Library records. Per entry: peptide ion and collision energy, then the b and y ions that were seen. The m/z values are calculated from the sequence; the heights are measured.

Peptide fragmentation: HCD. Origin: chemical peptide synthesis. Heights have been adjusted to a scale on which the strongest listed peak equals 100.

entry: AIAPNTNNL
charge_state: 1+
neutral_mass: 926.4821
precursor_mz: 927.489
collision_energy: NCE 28
peaks:
- [185.128, 2, "b2+"]
- [246.145, 2, "y2+"]
- [256.166, 2, "b3+"]
- [360.188, 1, "y3+"]
- [461.235, 5, "y4+"]
- [467.261, 1, "b5+"]
- [568.309, 4, "b6+"]
- [575.278, 2, "y5+"]
- [672.331, 100, "y6+"]
- [682.352, 2, "b7+"]
- [743.368, 33, "y7+"]
- [796.395, 3, "b8+"]

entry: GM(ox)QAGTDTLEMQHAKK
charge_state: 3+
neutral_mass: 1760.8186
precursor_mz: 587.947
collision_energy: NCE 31
peaks:
- [147.113, 30, "y1+"]
- [205.064, 70, "b2+"]
- [275.208, 16, "y2+"]
- [333.123, 28, "b3+"]
- [346.245, 23, "y3+"]
- [371.705, 7, "y6++"]
- [404.160, 12, "b4+"]
- [483.304, 32, "y4+"]
- [492.768, 5, "y8++"]
- [543.292, 32, "y9++"]
- [600.806, 25, "y10++"]
- [611.362, 21, "y5+"]
- [651.330, 18, "y11++"]
- [679.840, 100, "y12++"]
- [715.359, 89, "y13++"]
- [742.403, 51, "y6+"]
- [779.388, 49, "y14++"]
- [871.445, 86, "y7+"]
- [984.530, 25, "y8+"]
- [1085.577, 19, "y9+"]
- [1200.604, 14, "y10+"]
- [1358.673, 14, "y12+"]

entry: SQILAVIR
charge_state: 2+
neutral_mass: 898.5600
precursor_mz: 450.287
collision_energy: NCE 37
peaks:
- [175.119, 33, "y1+"]
- [216.098, 100, "b2+"]
- [288.203, 8, "y2+"]
- [329.182, 8, "b3+"]
- [387.271, 13, "y3+"]
- [458.309, 49, "y4+"]
- [571.393, 85, "y5+"]
- [684.477, 83, "y6+"]

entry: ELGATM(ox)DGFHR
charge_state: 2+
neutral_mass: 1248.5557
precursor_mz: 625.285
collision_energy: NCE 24
peaks:
- [175.119, 16, "y1+"]
- [243.134, 14, "b2+"]
- [300.155, 9, "b3+"]
- [312.178, 15, "y2+"]
- [371.193, 7, "b4+"]
- [389.669, 3, "y6++"]
- [440.193, 18, "y7++"]
- [459.246, 3, "y3+"]
- [475.711, 15, "y8++"]
- [504.222, 100, "y9++"]
- [516.268, 23, "y4+"]
- [560.764, 21, "y10++"]
- [619.276, 2, "b6+"]
- [631.295, 16, "y5+"]
- [734.303, 3, "b7+"]
- [778.330, 19, "y6+"]
- [879.378, 41, "y7+"]
- [938.392, 2, "b9+"]
- [950.415, 7, "y8+"]
- [1007.436, 51, "y9+"]
- [1075.451, 6, "b10+"]

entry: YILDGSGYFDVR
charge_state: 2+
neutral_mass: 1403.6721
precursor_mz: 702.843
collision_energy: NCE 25
peaks:
- [175.119, 4, "y1+"]
- [274.187, 30, "y2+"]
- [277.155, 100, "b2+"]
- [389.214, 5, "y3+"]
- [390.239, 11, "b3+"]
- [505.266, 10, "b4+"]
- [536.283, 9, "y4+"]
- [562.287, 2, "b5+"]
- [564.770, 22, "y10++"]
- [621.312, 4, "y11++"]
- [649.319, 2, "b6+"]
- [699.346, 5, "y5+"]
- [756.367, 19, "y6+"]
- [843.400, 10, "y7+"]
- [900.421, 36, "y8+"]
- [1015.448, 49, "y9+"]
- [1128.532, 82, "y10+"]
- [1131.499, 2, "b10+"]
- [1241.616, 2, "y11+"]

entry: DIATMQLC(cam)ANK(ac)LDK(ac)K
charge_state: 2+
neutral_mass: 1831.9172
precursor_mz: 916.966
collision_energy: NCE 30
peaks:
- [147.113, 10, "y1+"]
- [229.118, 46, "b2+"]
- [300.155, 33, "b3+"]
- [317.218, 38, "y2+"]
- [401.203, 36, "b4+"]
- [432.245, 33, "y3+"]
- [530.776, 2, "y8++"]
- [532.244, 7, "b5+"]
- [545.329, 23, "y4+"]
- [651.348, 5, "y10++"]
- [660.302, 11, "b6+"]
- [715.435, 19, "y5+"]
- [716.868, 5, "y11++"]
- [767.392, 1, "y12++"]
- [773.386, 11, "b7+"]
- [829.478, 32, "y6+"]
- [900.515, 42, "y7+"]
- [933.417, 2, "b8+"]
- [1004.454, 2, "b9+"]
- [1060.546, 100, "y8+"]
- [1173.630, 70, "y9+"]
- [1288.602, 5, "b11+"]
- [1301.688, 39, "y10+"]
- [1432.729, 24, "y11+"]
- [1533.776, 10, "y12+"]
- [1604.813, 5, "y13+"]

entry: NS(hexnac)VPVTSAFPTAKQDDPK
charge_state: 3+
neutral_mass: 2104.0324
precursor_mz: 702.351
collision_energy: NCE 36
peaks:
- [147.113, 12, "y1+"]
- [180.100, 1, "y3++"]
- [244.166, 100, "y2+"]
- [359.193, 6, "y3+"]
- [474.219, 2, "y4+"]
- [500.259, 2, "y9++"]
- [602.278, 5, "y5+"]
- [652.828, 3, "y12++"]
- [703.352, 10, "y13++"]
- [730.373, 10, "y6+"]
- [801.399, 29, "b6+"]
- [902.458, 3, "y8+"]
- [999.511, 51, "y9+"]
- [1146.579, 18, "y10+"]
- [1217.616, 8, "y11+"]
- [1304.637, 8, "b11+"]
- [1405.696, 10, "y13+"]
- [1601.817, 13, "y15+"]

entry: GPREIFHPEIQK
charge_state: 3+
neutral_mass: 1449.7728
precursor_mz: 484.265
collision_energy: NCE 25
peaks:
- [147.113, 21, "y1+"]
- [275.171, 4, "y2+"]
- [307.679, 56, "y5++"]
- [350.692, 2, "b6++"]
- [376.208, 12, "y6++"]
- [388.255, 8, "y3+"]
- [419.222, 95, "b7++"]
- [440.225, 3, "b4+"]
- [467.748, 3, "b8++"]
- [506.285, 3, "y8++"]
- [517.298, 5, "y4+"]
- [532.270, 46, "b9++"]
- [553.309, 5, "b5+"]
- [588.812, 55, "b10++"]
- [614.351, 100, "y5+"]
- [652.841, 61, "b11++"]
- [700.378, 36, "b6+"]
- [751.410, 4, "y6+"]
- [837.437, 35, "b7+"]

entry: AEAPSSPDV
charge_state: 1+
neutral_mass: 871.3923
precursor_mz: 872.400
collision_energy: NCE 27
peaks:
- [201.087, 2, "b2+"]
- [233.113, 1, "y2+"]
- [272.124, 12, "b3+"]
- [330.166, 35, "y3+"]
- [369.177, 5, "b4+"]
- [417.198, 16, "y4+"]
- [456.209, 2, "b5+"]
- [543.241, 37, "b6+"]
- [601.283, 100, "y6+"]
- [640.294, 1, "b7+"]
- [672.320, 37, "y7+"]
- [755.321, 4, "b8+"]

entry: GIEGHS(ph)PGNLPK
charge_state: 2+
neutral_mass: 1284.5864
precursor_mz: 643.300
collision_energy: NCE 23
peaks:
- [147.113, 5, "y1+"]
- [171.113, 8, "b2+"]
- [244.166, 100, "y2+"]
- [357.250, 23, "y3+"]
- [465.216, 12, "y8++"]
- [471.293, 6, "y4+"]
- [493.726, 33, "y9++"]
- [494.236, 30, "b5+"]
- [558.248, 44, "y10++"]
- [570.248, 6, "b11++"]
- [614.790, 23, "y11++"]
- [625.367, 56, "y6+"]
- [661.234, 31, "b6+"]
- [792.365, 20, "y7+"]
- [929.351, 26, "b9+"]
- [986.445, 13, "y9+"]
- [1042.435, 92, "b10+"]
- [1115.488, 7, "y10+"]

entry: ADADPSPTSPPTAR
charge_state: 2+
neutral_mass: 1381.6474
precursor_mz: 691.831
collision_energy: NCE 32
peaks:
- [175.119, 5, "y1+"]
- [187.071, 42, "b2+"]
- [246.156, 2, "y2+"]
- [258.108, 19, "b3+"]
- [347.204, 1, "y3+"]
- [373.135, 31, "b4+"]
- [413.725, 79, "y8++"]
- [444.257, 5, "y4+"]
- [457.241, 10, "y9++"]
- [470.188, 5, "b5+"]
- [505.767, 36, "y10++"]
- [541.309, 62, "y5+"]
- [557.220, 13, "b6+"]
- [563.280, 4, "y11++"]
- [628.341, 26, "y6+"]
- [729.389, 15, "y7+"]
- [826.442, 100, "y8+"]
- [842.353, 3, "b9+"]
- [913.474, 26, "y9+"]
- [1010.527, 88, "y10+"]
- [1125.553, 4, "y11+"]
- [1196.591, 1, "y12+"]